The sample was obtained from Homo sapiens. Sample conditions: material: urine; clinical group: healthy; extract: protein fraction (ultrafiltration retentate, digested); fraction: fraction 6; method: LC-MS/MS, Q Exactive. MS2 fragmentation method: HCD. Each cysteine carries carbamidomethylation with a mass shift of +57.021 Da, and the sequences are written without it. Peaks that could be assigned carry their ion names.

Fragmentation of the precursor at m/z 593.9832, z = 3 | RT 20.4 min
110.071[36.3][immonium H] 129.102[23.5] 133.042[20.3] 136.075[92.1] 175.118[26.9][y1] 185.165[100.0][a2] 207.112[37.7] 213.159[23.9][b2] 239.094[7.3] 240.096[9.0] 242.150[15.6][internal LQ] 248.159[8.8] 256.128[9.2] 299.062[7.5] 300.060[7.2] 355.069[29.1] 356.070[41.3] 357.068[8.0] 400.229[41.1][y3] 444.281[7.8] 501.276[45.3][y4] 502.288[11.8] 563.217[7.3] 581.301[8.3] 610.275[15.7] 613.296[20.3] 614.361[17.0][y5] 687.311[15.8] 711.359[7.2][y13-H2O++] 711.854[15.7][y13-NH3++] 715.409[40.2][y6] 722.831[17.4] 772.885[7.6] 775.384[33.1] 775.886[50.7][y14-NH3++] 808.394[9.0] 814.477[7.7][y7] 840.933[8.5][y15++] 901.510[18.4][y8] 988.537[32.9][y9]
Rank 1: VLQQDAHSSVTITPQR
Match probability: 99%
Modified residues: none | Calculated mass: 1778.9275 Da | Mass error: +0.1 ppm | Explained intensity: 52% | Bond coverage: 10 of 15 | Protein match: CD276 antigen (CD276, Q5ZPR3) | Position in protein: 226-241 | Taxon: Homo sapiens | Measured neutral mass: 1778.928 Da | Residues the ladder does not order: Q3-H7, P14-Q15